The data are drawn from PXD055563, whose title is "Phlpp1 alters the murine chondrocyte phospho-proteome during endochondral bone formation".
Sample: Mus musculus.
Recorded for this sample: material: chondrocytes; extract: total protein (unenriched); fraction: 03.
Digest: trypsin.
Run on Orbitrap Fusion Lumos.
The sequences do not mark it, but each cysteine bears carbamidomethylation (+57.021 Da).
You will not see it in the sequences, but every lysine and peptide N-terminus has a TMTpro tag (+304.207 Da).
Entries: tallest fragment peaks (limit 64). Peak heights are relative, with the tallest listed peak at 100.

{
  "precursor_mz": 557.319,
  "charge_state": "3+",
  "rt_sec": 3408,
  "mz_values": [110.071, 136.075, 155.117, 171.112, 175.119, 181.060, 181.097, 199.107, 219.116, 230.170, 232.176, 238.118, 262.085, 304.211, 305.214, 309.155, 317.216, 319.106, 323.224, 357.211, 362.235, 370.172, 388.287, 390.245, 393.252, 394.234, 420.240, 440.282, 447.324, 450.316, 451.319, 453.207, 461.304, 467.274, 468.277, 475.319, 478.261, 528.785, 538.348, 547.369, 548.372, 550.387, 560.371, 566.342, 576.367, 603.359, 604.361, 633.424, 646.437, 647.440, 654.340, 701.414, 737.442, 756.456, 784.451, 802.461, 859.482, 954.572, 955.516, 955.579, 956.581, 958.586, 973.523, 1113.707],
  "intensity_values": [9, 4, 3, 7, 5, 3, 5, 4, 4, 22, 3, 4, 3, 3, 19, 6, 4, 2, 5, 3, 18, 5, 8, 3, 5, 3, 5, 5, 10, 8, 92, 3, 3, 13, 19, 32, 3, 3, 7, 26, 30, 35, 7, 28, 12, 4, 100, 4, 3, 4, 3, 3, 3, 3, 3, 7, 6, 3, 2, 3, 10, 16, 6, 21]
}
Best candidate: GIEPTGNM[+15.9949]VK
P(correct): 0.99
Modified residues: oxidation on M8
Molecular formula: C60[13C]14H126N14[15N]4O22S
Calculated monoisotopic mass: 1668.9366 Da
Matched intensity: 53%
Backbone bonds with an ion: 9 of 9
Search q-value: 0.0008
Peak annotations: 171.112 -> int. PT-28; 181.097 -> int. PT-18; 199.107 -> int. PT; 262.085 -> int. NM[+15.9949]; 305.214 -> whole tag; 319.106 -> int. GNM[+15.9949]; 362.235 -> b1; 370.172 -> int. PTGN; 447.324 -> a2; 451.319 -> y1; 475.319 -> b2; 550.387 -> y2; 576.367 -> a3; 604.361 -> b3; 633.424 -> y3-64; 701.414 -> b4; 784.451 -> b5-18; 802.461 -> b5; 859.482 -> b6; 955.516 -> b7-18; 973.523 -> b7